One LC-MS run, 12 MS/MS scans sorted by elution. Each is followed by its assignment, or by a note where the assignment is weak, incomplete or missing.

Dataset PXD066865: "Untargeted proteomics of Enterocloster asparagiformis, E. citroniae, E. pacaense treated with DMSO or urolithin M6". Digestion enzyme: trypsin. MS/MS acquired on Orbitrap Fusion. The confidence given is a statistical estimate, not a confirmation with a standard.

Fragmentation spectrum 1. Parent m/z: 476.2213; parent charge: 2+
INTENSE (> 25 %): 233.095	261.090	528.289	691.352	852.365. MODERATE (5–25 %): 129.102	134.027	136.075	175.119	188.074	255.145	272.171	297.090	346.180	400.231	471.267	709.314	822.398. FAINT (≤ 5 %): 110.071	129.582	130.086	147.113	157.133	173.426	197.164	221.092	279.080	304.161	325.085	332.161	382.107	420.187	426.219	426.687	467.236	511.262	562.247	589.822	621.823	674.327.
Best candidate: VC[+58.0055]YGAQPR (90%)
Assignments:
  136.075 immonium Y
  175.119 y1
  221.092 internal-YG
  233.095 a2
  255.145 y2-NH3
  261.090 b2
  272.171 y2
  297.090 internal-C[+58.0055]Y-CO
  325.085 internal-C[+58.0055]Y
  346.180 y6 2+
  382.107 internal-C[+58.0055]YG
  400.231 y3
  420.187 internal-YGAQ
  426.687 y7 2+
  471.267 y4
  511.262 y5-NH3
  528.289 y5
  674.327 y6-NH3
  691.352 y6
  852.365 y7

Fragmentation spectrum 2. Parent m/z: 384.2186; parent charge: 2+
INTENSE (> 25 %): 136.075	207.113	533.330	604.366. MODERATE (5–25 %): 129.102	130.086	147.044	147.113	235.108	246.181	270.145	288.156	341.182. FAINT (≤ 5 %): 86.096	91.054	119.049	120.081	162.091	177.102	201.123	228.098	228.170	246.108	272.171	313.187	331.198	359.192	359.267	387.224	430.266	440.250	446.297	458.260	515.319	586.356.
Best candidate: YASSLVK (99%)
Modified residues: none; Matched intensity: 91%; Bonds covered: 6 of 6; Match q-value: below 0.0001
Assignments:
  86.096 immonium L/I
  129.102 y1-H2O
  130.086 y1-NH3
  136.075 immonium Y
  147.113 y1
  201.123 internal-SL
  207.113 a2
  228.098 internal-ASS-H2O
  228.170 y2-H2O
  235.108 b2
  246.108 internal-ASS
  246.181 y2
  270.145 internal-SSL-H2O
  288.156 internal-SSL
  359.192 internal-ASSL
  359.267 y3
  387.224 internal-SSLV
  446.297 y4
  515.319 y5-H2O
  533.330 y5
  586.356 y6-H2O
  604.366 y6

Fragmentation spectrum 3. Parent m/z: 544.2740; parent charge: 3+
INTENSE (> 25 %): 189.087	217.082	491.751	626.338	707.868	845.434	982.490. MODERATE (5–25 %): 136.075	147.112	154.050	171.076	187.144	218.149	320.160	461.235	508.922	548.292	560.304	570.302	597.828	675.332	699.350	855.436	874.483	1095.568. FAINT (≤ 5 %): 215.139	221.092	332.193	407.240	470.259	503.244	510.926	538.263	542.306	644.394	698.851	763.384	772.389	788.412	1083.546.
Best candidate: SEYGVIHGLDVENAK (99%)
Modified residues: none; Matched intensity: 83%; Bonds covered: 14 of 14; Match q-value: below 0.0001; Organism: [Clostridium] asparagiforme
Assignments:
  136.075 immonium Y
  147.112 y1
  189.087 a2
  217.082 b2
  218.149 y2
  221.092 internal-YG
  320.160 internal-YGV
  332.193 y3
  407.240 internal-GVIH
  461.235 y4
  491.751 y9 2+
  538.263 precursor-H2O 3+
  548.292 y10 2+
  560.304 y5
  597.828 y11 2+
  626.338 y12 2+
  675.332 y6
  699.350 y13-NH3 2+
  707.868 y13 2+
  763.384 y14-H2O 2+
  772.389 y14 2+
  788.412 y7
  845.434 y8
  982.490 y9
  1095.568 y10

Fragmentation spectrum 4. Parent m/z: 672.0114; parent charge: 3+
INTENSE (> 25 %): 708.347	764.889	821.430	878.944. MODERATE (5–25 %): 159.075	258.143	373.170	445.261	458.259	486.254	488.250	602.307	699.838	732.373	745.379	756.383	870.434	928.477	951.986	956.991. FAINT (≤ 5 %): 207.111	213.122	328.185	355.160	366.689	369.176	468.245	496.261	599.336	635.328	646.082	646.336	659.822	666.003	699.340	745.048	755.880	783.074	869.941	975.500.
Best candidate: TGVDILPDLDKDATDRNR (99%)
Modified residues: none; Matched intensity: 89%; Bonds covered: 11 of 17; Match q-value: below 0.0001
Assignments:
  159.075 b2
  258.143 b3
  328.185 internal-VDI
  355.160 b4-H2O
  366.689 y6 2+
  373.170 b4
  445.261 y3
  458.259 a5
  468.245 b5-H2O
  486.254 b5
  488.250 y8 2+
  599.336 b6
  602.307 y10 2+
  659.822 y11 2+
  666.003 precursor-H2O 3+
  699.340 y12-H2O 2+
  699.838 y12-NH3 2+
  708.347 y12 2+
  732.373 y6
  755.880 y13-H2O 2+
  764.889 y13 2+
  821.430 y14 2+
  869.941 y15-H2O 2+
  870.434 y15-NH3 2+
  878.944 y15 2+
  928.477 y16 2+
  956.991 y17 2+
  975.500 y8

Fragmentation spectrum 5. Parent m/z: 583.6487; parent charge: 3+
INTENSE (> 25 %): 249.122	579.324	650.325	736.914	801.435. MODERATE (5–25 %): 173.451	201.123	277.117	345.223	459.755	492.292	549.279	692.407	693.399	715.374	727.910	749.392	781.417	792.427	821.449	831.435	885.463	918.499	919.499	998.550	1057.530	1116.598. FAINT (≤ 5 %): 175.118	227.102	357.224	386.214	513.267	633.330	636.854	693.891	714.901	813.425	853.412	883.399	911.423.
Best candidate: FESLRPTPELSFAVR (99%)
Modified residues: none; Matched intensity: 71%; Bonds covered: 12 of 14; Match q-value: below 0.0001
Assignments:
  175.118 y1
  201.123 internal-SL
  227.102 internal-PE
  249.122 a2
  277.117 b2
  345.223 y3
  357.224 internal-SLR
  459.755 y8 2+
  492.292 y4
  579.324 y5
  633.330 b5
  636.854 y11 2+
  692.407 y6
  693.399 y12 2+
  727.910 y13-H2O 2+
  736.914 y13 2+
  792.427 y14-H2O 2+
  801.435 y14 2+
  813.425 b7-H2O
  821.449 y7
  831.435 b7
  918.499 y8
  1057.530 b9
  1116.598 y10
Probable second peptide in the scan: GKDLETALGIVTYNPR, 3+, precursor 582.98. Ions: y3 386.214, y4 549.279, y5 650.325, y6 749.392, b9 885.463, y8 919.499, b10 998.550

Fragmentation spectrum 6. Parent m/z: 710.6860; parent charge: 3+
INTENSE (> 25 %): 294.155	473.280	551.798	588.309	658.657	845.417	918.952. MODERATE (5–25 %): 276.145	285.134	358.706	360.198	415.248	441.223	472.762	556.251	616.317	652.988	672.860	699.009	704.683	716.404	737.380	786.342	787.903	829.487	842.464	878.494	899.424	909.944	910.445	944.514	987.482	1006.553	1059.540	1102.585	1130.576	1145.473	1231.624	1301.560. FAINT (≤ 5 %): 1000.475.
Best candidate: GVHFDTELTADDLKDLANR (99%)
Modified residues: none; Matched intensity: 86%; Bonds covered: 15 of 18; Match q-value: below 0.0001; Organism: [Clostridium] asparagiforme
Assignments:
  276.145 b3-H2O
  285.134 internal-HF
  294.155 b3
  358.706 y6 2+
  360.198 y3
  415.248 y7 2+
  441.223 b4
  472.762 y8 2+
  473.280 y4
  556.251 b5
  588.309 y5
  616.317 y11 2+
  658.657 y17 3+
  672.860 y12 2+
  704.683 precursor-H2O 3+
  716.404 y6
  737.380 y13 2+
  786.342 b7
  787.903 y14 2+
  829.487 y7
  845.417 y15 2+
  899.424 b8
  909.944 y16-H2O 2+
  910.445 y16-NH3 2+
  918.952 y16 2+
  944.514 y8
  987.482 y17 2+
  1000.475 b9
  1059.540 y9
  1130.576 y10
  1231.624 y11
  1301.560 b12

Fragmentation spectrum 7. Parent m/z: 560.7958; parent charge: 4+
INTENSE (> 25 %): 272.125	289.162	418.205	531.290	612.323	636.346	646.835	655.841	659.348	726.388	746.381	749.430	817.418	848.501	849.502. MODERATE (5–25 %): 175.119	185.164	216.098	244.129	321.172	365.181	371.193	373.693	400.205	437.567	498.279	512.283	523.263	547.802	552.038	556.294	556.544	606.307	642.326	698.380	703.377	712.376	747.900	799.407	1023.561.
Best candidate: RPDKDAQLVAESIASQLENR (99%)
Modified residues: none; Matched intensity: 77%; Bonds covered: 11 of 19; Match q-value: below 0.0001; Organism: Enterocloster hominis
Assignments:
  175.119 y1
  216.098 internal-SQ
  244.129 internal-DK
  289.162 y2
  321.172 y5-H2O 2+
  365.181 y6-NH3 2+
  371.193 internal-QLE
  373.693 y6 2+
  400.205 y7-H2O 2+
  418.205 y3
  437.567 b12 3+
  512.283 b9 2+
  531.290 y4
  547.802 b10 2+
  556.294 precursor-H2O 4+
  556.544 precursor-NH3 4+
  612.323 b11 2+
  642.326 y5-NH3
  646.835 b12-H2O 2+
  655.841 b12 2+
  659.348 y5
  703.377 b13-H2O 2+
  712.376 b13 2+
  746.381 y6
  747.900 b14 2+
  799.407 y7-H2O
  817.418 y7
  1023.561 b9

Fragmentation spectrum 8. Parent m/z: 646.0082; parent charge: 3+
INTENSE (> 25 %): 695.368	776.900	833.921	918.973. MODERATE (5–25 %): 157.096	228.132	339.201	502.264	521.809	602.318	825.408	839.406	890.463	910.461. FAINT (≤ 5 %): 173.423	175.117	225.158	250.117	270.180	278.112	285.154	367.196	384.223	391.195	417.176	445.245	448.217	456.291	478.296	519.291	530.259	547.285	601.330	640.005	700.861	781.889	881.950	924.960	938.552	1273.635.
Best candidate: VGLNYVSC[+58.0055]SPFRVPIAR (90%)
Assignments:
  157.096 b2
  175.117 y1
  228.132 internal-LN
  250.117 internal-NY-CO
  270.180 b3
  278.112 internal-NY
  285.154 internal-GLN
  367.196 b4-NH3
  384.223 b4
  391.195 internal-LNY
  448.217 internal-GLNY
  456.291 y4
  478.296 y8 2+
  519.291 a5
  521.809 y9 2+
  530.259 b5-NH3
  547.285 b5
  602.318 y10 2+
  640.005 precursor-H2O 3+
  695.368 y12 2+
  776.900 y13 2+
  825.408 y14-NH3 2+
  833.921 y14 2+
  881.950 y15-NH3 2+
  890.463 y15 2+
  910.461 y16-NH3 2+
  918.973 y16 2+
  938.552 y8-NH3
  1273.635 y11-NH3

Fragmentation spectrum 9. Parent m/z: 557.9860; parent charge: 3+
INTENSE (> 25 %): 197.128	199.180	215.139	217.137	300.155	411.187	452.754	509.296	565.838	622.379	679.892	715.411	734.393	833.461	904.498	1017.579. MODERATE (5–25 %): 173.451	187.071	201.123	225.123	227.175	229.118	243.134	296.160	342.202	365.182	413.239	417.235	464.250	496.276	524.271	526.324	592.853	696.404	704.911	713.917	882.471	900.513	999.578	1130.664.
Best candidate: EIADILLAVNRPYGK (99%)
Modified residues: none; Matched intensity: 81%; Bonds covered: 9 of 14; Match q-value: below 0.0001
Assignments:
  187.071 internal-AD
  199.180 internal-IL-CO
  201.123 internal-DI-CO
  215.139 a2
  225.123 b2-H2O
  227.175 internal-IL
  229.118 internal-DI
  243.134 b2
  296.160 b3-H2O
  300.155 internal-IAD
  342.202 internal-DIL
  411.187 b4-H2O
  413.239 internal-IADI
  417.235 y7 2+
  452.754 y8 2+
  464.250 y4
  509.296 y9 2+
  524.271 b5-H2O
  565.838 y10 2+
  622.379 y11 2+
  679.892 y12 2+
  715.411 y13 2+
  734.393 y6
  833.461 y7
  904.498 y8
  1017.579 y9
  1130.664 y10

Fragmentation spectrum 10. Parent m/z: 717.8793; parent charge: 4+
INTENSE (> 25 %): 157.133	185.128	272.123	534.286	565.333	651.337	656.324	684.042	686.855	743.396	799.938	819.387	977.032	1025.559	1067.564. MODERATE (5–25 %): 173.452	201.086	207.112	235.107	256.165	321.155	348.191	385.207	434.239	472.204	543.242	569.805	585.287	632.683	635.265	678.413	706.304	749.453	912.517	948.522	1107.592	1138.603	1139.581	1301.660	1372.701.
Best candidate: AIAEAEAYPGPSLIIAYAPC[+58.0055]INHGIKK (90%)
Assignments:
  157.133 a2
  185.128 b2
  201.086 internal-AE
  207.112 internal-AY-CO
  235.107 internal-AY
  256.165 b3
  272.123 internal-AEA
  348.191 internal-IAY
  385.207 b4
  534.286 y9 2+
  565.333 internal-PGPSLI
  569.805 y10 2+
  585.287 b6
  632.683 y17 3+
  651.337 y11 2+
  656.324 b7
  684.042 y19 3+
  686.855 y12 2+
  743.396 y13 2+
  799.938 y14 2+
  819.387 b8
  948.522 y17 2+
  977.032 y18 2+
  1025.559 y19 2+
  1067.564 y9
  1138.603 y10
  1301.660 y11
  1372.701 y12

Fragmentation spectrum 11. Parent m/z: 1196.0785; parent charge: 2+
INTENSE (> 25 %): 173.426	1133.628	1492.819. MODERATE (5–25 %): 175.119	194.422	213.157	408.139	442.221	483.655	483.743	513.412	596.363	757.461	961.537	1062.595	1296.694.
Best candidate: AFYEDSDAPVYATGFSPSVVLR (90%)
Modified residues: none; Matched intensity: 48%; Bonds covered: 7 of 21; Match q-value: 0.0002; Organism: Enterocloster citroniae
Assignments:
  175.119 y1
  408.139 internal-YED
  757.461 y7
  961.537 y9
  1062.595 y10
  1133.628 y11
  1296.694 y12
  1492.819 y14

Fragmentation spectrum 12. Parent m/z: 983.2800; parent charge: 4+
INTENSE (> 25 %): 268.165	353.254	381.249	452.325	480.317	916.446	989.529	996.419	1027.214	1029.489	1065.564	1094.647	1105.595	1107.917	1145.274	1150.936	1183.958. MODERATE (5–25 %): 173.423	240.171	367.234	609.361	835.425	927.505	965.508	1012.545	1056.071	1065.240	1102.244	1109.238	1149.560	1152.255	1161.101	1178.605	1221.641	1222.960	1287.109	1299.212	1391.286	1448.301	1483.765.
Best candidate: GPLIVEQDLADALNSGKVSGAGLDVVSTEPIKGDNPLLK (60%); something unlisted (40%)
Assignments:
  240.171 a3
  268.165 b3
  353.254 a4
  381.249 b4
  452.325 y4-H2O
  480.317 b5
  609.361 b6
  835.425 b8-NH3
  965.508 y29 3+
  1065.240 y32 3+
  1094.647 y10
  1107.917 y33 3+
  1150.936 y34 3+
  1161.101 b24 2+
  1183.958 y35 3+
  1221.641 y36 3+